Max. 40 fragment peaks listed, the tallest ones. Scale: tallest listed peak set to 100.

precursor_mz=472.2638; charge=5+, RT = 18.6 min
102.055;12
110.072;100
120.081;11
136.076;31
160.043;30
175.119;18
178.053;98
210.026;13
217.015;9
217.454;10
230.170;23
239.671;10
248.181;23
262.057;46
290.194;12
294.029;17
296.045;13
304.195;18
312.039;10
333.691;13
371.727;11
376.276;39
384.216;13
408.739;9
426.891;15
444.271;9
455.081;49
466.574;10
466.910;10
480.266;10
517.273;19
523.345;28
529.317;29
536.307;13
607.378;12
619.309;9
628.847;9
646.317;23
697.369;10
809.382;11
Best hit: [+229.1629]-VAEHTLGTVHTHNAHFK[+229.1629] [90%]
Modified residues: a TMT 6/10/11-plex tag on the N-terminus and a TMT 6/10/11-plex tag on K17; Monoisotopic mass: 2356.2806 Da; Precursor error: +0.9 ppm; Bond coverage: 5 of 16; Precursor neutral mass: 2356.283 Da; Order not fixed by the main ion series: V1-E3, L6-H15
Fragment matches:
- imm. E, 102.06
- imm. H, 110.07
- imm. F, 120.08
- whole tag, 230.17
- b4²⁺, 333.69
- y1, 376.28
- b5²⁺, 384.22
- y2, 523.35
- b3, 529.32
- b10-H2O²⁺, 628.85

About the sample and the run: This sample is of Rattus norvegicus origin. enzyme=trypsin. Fragment spectra were generated by HCD and measured on Q Exactive HF.